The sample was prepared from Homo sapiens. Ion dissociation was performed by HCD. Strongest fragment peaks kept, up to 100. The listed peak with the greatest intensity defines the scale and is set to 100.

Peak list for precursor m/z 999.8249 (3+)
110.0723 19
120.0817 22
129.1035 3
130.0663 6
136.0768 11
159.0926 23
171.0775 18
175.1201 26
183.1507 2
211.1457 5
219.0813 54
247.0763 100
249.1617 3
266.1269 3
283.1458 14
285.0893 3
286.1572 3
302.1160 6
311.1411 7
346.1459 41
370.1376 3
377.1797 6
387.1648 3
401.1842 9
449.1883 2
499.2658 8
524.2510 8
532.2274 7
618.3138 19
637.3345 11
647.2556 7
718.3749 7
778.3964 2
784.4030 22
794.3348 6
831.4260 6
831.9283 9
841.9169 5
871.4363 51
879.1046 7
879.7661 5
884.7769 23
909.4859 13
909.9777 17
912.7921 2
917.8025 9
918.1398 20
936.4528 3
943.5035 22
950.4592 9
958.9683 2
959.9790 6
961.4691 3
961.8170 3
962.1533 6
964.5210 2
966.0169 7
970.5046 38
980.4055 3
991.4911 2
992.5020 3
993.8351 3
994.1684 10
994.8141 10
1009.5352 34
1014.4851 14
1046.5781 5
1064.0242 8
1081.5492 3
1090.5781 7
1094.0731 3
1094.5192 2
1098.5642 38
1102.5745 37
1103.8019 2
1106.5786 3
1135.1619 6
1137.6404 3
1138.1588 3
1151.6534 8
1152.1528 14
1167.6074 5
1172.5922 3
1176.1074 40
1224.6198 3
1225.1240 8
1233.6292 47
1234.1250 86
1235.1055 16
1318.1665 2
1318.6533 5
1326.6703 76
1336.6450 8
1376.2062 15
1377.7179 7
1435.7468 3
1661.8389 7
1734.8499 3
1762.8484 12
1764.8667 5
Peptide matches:
1. DMVWDFWSLRPESLHQVSFLFSDR, 99%
Modifications: none
Molecular formula: C139H197N35O38S
Protein: Catalase (CAT, P04040)
Protein's organism: Homo sapiens
Stretches of unproven order: D1-M2, P11-E12, S13-L14, S22-D23
Explained peaks: 110.0723 [immonium H], 120.0817 [immonium F], 159.0926 [immonium W], 175.1201 [y1], 219.0813 [a2], 247.0763 [b2], 266.1269 [internal HQ], 286.1572 [internal VW], 302.1160 [internal WD], 346.1459 [b3], 377.1797 [y3], 401.1842 [internal VWD], 449.1883 [internal WDF], 524.2510 [y4], 532.2274 [b4], 618.3138 [y10++], 637.3345 [y5], 647.2556 [b5], 718.3749 [y12++], 784.4030 [y6], 831.4260 [y14++], 831.9283 [y14++ M+1], 871.4363 [y7], 884.7769 [y21+++], 909.4859 [y15++], 917.8025 [y22+++], 918.1398 [y22+++ M+1], 950.4592 [b15++], 966.0169 [y16++], 970.5046 [y8], 980.4055 [b7], 1009.5352 [y17++], 1014.4851 [b16++], 1064.0242 [b17++], 1081.5492 [y9-NH3], 1094.0731 [y18-NH3++], 1098.5642 [y9], 1102.5745 [y18++], 1167.6074 [y19-NH3++], 1176.1074 [y19++], 1224.6198 [y20-H2O++], 1225.1240 [y20-NH3++], 1233.6292 [y20++], 1234.1250 [y20++ M+1], 1318.1665 [y21-NH3++], 1326.6703 [y21++], 1376.2062 [y22++], 1435.7468 [y12], 1661.8389 [y14], 1734.8499 [a14], 1762.8484 [b14]